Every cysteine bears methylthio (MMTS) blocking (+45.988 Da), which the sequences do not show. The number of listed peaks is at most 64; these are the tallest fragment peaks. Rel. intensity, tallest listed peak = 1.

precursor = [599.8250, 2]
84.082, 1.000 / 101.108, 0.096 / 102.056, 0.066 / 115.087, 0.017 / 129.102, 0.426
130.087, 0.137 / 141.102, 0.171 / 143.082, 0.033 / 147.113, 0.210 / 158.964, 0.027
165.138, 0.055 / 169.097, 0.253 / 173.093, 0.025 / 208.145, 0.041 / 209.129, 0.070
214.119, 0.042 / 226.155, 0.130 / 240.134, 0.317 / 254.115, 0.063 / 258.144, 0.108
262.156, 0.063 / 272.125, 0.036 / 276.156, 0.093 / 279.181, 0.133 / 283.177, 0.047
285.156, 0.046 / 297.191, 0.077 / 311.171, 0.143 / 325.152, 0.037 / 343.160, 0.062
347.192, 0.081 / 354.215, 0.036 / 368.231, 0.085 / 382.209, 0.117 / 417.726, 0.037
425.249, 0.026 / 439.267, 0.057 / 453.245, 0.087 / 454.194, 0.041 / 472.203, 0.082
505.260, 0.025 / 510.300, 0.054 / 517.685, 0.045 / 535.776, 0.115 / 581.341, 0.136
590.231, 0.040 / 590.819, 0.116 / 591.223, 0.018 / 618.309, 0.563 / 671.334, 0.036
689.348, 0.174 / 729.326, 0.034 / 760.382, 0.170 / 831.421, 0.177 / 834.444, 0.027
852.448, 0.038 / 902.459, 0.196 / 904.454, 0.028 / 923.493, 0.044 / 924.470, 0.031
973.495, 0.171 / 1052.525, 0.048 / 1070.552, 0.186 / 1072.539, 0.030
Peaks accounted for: 84.082 = imm K-NH3; 101.108 = a1; 102.056 = imm E; 115.087 = AA-CO internal; 129.102 = y1-H2O; 130.087 = y1-NH3; 141.102 = PA-CO internal; 143.082 = AA internal; 147.113 = y1; 169.097 = PA internal; 173.093 = TA internal; 208.145 = b2-H2O; 209.129 = b2-NH3; 214.119 = AAA internal; 226.155 = b2; 240.134 = PAA internal; 254.115 = P(ox)GT-H2O internal; 258.144 = y2-H2O; 272.125 = P(ox)GT internal; 276.156 = y2; 279.181 = b3-H2O; 285.156 = AAAA internal; 297.191 = b3; 311.171 = PAAA internal; 343.160 = AP(ox)GT internal; 347.192 = y3; 368.231 = b4; 382.209 = PAAAA internal; 417.726 = b10-H2O^2; 439.267 = b5; 453.245 = b11-H2O^2; 472.203 = P(ox)GTAE internal; 505.260 = y5; 510.300 = b6; 535.776 = y12^2; 581.341 = b7; 590.819 = parent-H2O^2; 618.309 = y6; 671.334 = y7-H2O; 689.348 = y7; 760.382 = y8; 831.421 = y9; 834.444 = b10-H2O; 852.448 = b10; 902.459 = y10; 923.493 = b11; 973.495 = y11; 1052.525 = b12; 1070.552 = y12
Assignment: KPAAAAAP(ox)GTAEK
Chance of being right: 90%
Modifications: oxidation on P8
Matched intensity: 92%
Protein match: Serpin H1 (SERPINH1, P50454)
Residues: 23-35
Organism: Homo sapiens
Neutral mass: 1197.635 Da
Order not fixed by the main ion series: G9-T10

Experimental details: This one is from Homo sapiens. Sample details: material: nuclear extract of leukemia cells; treatment: IgG control pull-down; extract: BRD4 immunopurification, on-bead digest. Digestion enzyme: trypsin. The fragmentation method was HCD, and the measurements were made on Q Exactive.